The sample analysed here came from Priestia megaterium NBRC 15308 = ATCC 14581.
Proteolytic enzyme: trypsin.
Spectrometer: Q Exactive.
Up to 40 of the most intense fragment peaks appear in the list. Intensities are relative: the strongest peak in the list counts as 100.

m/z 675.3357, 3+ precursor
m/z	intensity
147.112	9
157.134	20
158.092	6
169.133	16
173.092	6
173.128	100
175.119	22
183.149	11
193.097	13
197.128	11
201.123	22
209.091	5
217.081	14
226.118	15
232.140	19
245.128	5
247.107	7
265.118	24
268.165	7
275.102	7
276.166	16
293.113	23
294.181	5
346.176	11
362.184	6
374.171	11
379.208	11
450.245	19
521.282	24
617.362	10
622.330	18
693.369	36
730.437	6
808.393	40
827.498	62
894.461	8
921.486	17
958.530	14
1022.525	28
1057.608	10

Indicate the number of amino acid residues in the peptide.
A total of 19 residues.

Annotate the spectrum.
  175.119 y1
  232.140 y2
  379.208 y3
  450.245 y4
  521.282 y5
  622.330 y6
  693.369 y7
  808.393 y8
  921.486 y9
  1022.525 y10
  201.123 b2
  158.092 y1-NH3
  362.184 y3-NH3
  173.128 a2
  173.092 int(AT)
  217.081 int(SE)

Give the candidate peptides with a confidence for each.
SLSEDDLNKTIDATAAFGR, probability 0.99

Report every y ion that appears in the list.
y1, y2, y3, y4, y5, y6, y7, y8, y9 and y10.